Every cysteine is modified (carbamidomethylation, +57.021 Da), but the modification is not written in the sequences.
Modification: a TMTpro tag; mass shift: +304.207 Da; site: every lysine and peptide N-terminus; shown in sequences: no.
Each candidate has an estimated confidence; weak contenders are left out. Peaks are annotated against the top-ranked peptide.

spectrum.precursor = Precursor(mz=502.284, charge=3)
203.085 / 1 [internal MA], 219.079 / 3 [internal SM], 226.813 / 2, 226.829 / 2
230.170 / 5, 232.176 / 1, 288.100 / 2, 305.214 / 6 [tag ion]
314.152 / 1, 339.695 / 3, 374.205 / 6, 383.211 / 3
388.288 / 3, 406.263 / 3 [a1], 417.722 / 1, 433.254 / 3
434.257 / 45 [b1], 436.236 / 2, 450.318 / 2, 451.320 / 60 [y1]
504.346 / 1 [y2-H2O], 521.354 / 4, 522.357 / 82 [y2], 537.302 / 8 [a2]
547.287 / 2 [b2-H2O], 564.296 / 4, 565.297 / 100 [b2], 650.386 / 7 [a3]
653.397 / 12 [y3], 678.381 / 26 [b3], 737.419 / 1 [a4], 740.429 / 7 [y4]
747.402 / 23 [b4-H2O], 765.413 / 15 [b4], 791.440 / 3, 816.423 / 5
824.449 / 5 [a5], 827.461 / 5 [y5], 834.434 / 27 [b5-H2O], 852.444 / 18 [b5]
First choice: EMISSMAK (prob. 0.99)
Chemical formula: C52[13C]14H115N11[15N]4O19S2 | Monoisotopic mass: 1503.8286 Da | Intensity explained: 90% | Bond coverage: 7 of 7 | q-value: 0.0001 | Organism: Bdellovibrio bacteriovorus | Neutral mass: 1503.830 Da | Residues the ladder does not order: none

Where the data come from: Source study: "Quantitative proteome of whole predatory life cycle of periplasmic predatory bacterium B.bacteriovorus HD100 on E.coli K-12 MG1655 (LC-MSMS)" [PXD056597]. organism=Bdellovibrio bacteriovorus HD100. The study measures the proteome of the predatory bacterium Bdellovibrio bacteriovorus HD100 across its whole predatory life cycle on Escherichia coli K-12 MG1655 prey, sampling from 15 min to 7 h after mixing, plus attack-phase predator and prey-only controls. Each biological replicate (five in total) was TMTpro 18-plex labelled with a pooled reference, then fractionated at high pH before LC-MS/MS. Recorded for this sample: strain: HD100 and K-12 MG1655; material: cell pellet; genotype: wild type; medium: Ca/HEPES buffer. enzyme=trypsin. Spectrometer: Orbitrap Fusion Lumos.